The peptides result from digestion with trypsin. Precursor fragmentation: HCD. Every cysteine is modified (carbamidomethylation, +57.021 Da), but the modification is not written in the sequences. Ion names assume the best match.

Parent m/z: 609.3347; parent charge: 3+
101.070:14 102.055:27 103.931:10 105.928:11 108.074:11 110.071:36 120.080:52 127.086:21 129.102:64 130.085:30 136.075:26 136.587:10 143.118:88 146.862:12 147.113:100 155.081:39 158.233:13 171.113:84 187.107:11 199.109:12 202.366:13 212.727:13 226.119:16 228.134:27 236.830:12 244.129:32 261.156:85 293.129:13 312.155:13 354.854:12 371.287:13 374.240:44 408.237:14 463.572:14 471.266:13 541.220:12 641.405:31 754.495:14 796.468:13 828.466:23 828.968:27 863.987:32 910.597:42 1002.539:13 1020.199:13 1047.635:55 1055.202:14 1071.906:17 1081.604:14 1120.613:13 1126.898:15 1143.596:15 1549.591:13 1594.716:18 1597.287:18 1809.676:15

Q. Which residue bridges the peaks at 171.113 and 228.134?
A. The observed gap, 57.021, agrees with the residue mass of glycine (G), 57.021.

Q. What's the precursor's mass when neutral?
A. M = (m/z − 1.00728) × 3 = 1824.982 Da.

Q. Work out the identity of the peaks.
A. 147.113 (y1), 261.156 (y2), 374.240 (y3), 641.405 (y6), 1047.635 (y10), 171.113 (b2), 228.134 (b3), 129.102 (y1-H2O), 130.085 (y1-NH3), 244.129 (y2-NH3), 143.118 (a2), 127.086 (int. GP-CO), 155.081 (int. GP), 101.070 (immonium Q), 110.071 (immonium H), 136.075 (immonium Y)

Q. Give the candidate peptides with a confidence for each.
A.
1. VAGM[Oxidation]QYLHGVLGPIINK (prob. 0.99)

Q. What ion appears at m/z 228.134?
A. The m/z 228.134 peak is b3, meaning the first 3 residues (VAG), charge 1+.

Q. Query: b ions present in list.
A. b2 and b3.

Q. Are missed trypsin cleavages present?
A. It has none.

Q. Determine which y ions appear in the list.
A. y1, y2, y3, y6 and y10.